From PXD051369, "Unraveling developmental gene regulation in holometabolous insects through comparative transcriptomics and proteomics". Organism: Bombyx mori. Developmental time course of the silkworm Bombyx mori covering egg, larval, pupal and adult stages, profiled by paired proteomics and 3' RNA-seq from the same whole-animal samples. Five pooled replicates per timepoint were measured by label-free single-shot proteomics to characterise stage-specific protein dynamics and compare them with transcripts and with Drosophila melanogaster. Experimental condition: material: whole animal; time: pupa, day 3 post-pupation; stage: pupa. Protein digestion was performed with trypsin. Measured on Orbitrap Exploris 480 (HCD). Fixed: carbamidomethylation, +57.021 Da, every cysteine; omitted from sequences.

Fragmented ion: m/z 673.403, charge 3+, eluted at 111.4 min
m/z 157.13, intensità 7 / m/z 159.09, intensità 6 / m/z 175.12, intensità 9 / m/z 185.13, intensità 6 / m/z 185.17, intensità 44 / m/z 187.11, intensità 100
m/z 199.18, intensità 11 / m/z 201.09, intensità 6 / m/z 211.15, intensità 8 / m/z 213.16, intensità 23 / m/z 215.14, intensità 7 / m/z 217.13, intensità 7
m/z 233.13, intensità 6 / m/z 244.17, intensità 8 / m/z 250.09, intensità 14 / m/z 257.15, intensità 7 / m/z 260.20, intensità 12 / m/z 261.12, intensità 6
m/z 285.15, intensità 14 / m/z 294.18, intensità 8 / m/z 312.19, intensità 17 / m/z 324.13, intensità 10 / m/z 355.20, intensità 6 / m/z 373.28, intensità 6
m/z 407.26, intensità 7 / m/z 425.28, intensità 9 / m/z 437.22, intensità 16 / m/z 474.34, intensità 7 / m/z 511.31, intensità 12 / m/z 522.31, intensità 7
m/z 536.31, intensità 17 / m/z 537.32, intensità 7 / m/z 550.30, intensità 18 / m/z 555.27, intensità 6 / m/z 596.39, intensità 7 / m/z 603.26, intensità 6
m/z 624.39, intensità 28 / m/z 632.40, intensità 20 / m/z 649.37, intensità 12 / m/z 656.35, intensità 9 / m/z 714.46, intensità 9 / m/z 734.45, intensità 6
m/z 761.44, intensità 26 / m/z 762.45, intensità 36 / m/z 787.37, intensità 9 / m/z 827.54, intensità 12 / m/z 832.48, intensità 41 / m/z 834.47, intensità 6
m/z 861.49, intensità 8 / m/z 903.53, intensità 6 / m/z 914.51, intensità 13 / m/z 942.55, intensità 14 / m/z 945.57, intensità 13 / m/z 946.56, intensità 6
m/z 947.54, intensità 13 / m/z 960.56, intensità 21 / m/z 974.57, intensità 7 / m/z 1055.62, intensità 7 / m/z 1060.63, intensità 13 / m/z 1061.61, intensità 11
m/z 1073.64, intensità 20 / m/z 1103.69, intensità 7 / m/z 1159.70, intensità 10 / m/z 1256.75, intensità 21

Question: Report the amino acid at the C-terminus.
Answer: Lysine (K)

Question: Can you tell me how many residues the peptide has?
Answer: Residue count: 19.

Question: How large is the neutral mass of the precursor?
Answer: The expression (m/z − 1.00728) × 3 evaluates to 2017.187 Da.

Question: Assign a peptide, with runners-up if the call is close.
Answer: VLIGEHLPTLLAESATLIK
Reliability: 0.99

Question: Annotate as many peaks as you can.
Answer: 185.17 [a2]; 213.16 [b2]; 260.20 [y2]; 294.18 [internal LPT-H2O]; 312.19 [internal LPT]; 373.28 [y3]; 425.28 [internal LPTL]; 437.22 [internal IGEH]; 474.34 [y4]; 537.32 [b10²⁺]; 632.40 [y6]; 649.37 [b6]; 761.44 [y7]; 762.45 [b7]; 832.48 [y8]; 903.53 [y17²⁺]; 942.55 [b9-H2O]; 945.57 [y9]; 960.56 [b9]; 1055.62 [b10-H2O]; 1073.64 [b10]; 1159.70 [y11]; 1256.75 [y12]